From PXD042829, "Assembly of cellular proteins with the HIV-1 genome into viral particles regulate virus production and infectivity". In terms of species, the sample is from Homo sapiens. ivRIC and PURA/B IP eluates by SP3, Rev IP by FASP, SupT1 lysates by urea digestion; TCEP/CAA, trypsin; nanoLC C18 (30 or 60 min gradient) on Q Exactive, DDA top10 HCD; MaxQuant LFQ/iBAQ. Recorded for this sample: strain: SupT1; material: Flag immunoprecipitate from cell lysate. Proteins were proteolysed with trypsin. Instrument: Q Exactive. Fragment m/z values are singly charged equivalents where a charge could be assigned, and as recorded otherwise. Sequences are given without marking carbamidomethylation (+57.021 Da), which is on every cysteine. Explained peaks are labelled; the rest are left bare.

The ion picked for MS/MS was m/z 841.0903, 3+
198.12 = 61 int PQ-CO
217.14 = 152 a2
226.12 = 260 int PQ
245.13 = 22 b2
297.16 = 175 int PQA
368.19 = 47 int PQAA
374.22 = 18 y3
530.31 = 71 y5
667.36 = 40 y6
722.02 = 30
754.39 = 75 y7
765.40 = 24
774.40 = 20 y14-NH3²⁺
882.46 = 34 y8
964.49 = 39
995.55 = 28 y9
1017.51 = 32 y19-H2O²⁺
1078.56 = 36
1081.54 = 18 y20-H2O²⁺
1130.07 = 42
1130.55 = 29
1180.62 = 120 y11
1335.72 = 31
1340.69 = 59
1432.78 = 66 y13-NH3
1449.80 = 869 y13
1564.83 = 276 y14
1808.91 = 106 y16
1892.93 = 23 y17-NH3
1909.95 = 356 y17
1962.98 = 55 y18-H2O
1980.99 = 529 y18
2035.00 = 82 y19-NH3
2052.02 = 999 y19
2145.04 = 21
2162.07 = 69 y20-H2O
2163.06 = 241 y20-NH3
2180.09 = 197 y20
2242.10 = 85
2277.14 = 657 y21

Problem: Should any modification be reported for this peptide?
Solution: No, nothing to report.

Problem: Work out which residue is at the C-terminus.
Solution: Arginine, i.e. R.

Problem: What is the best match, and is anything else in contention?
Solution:
1. MLPQAATEDDIRGQLQSHGVQAR [99%]

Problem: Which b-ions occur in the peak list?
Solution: b2.

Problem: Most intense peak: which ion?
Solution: The signal at m/z 2052.02 is annotated y19: the last 19 residues (AATEDDIRGQLQSHGVQAR), charge 1+.

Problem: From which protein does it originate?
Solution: RNA-binding protein 10 (RBM10, P98175), residues 135 to 157.

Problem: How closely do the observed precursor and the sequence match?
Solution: The calculated m/z equals 841.0907; accordingly, the error equals -0.5 ppm.